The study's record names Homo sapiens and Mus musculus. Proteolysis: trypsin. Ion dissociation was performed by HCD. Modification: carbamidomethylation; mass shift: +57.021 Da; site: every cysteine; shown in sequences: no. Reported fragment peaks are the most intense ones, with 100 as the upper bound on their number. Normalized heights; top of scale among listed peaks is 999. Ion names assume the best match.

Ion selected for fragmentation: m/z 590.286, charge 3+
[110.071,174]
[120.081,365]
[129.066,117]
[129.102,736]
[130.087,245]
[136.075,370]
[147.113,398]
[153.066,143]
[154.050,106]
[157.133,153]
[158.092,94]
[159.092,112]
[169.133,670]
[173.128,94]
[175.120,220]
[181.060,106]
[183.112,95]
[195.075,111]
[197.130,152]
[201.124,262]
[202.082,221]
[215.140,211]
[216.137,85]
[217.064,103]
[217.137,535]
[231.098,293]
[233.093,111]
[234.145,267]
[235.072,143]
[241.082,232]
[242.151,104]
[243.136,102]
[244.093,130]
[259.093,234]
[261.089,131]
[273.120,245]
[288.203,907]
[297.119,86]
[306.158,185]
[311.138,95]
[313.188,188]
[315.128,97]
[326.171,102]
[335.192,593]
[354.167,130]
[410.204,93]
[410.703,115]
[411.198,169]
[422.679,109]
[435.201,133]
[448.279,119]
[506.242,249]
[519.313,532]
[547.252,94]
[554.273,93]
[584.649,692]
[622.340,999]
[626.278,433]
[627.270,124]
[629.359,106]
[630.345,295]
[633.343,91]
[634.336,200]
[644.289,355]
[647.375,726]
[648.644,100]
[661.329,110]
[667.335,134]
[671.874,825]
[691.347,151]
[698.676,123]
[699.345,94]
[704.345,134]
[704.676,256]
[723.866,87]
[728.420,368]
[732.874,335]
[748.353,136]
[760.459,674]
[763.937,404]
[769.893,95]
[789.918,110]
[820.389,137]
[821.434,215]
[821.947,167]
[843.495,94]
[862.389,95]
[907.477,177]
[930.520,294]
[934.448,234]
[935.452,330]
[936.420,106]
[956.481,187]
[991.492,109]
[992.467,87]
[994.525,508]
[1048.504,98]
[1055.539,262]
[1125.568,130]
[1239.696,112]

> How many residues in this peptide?
Peptide length = 16 residues.

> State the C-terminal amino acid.
That is lysine (K).

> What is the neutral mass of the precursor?
1767.836 Da; that is (m/z − 1.00728) times 3.

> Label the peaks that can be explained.
147.113 y1 +K
234.145 y2 +S
335.192 y3 +T
448.279 y4 +I
519.313 y5 +A
647.375 y6 +Q
760.459 y7 +I
994.525 y9 +SM[+15.9949]
1125.568 y10 +M
699.345 y13++ +SNA
259.093 b2 +EE
644.289 b6
129.102 y1-H2O
130.087 y1-NH3
216.137 y2-H2O
159.092 y3-H2O++
629.359 y6-H2O
630.345 y6-NH3
843.495 y8-CH4SO
930.520 y9-CH4SO
241.082 b2-H2O
354.167 b3-H2O
626.278 b6-H2O
627.270 b6-NH3
231.098 a2
273.120 int(SNA)
313.188 int(IQA)

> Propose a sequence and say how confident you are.
EELSNAMSM[+15.9949]IQAITSK (99%)
Another precursor seems to contribute: LMELYERLEELDADKAEMR, 4+, precursor 589.29. Ions: y1 175.120, y2 306.158, y3 435.201, y4 506.242, y5 634.336, y9 1048.504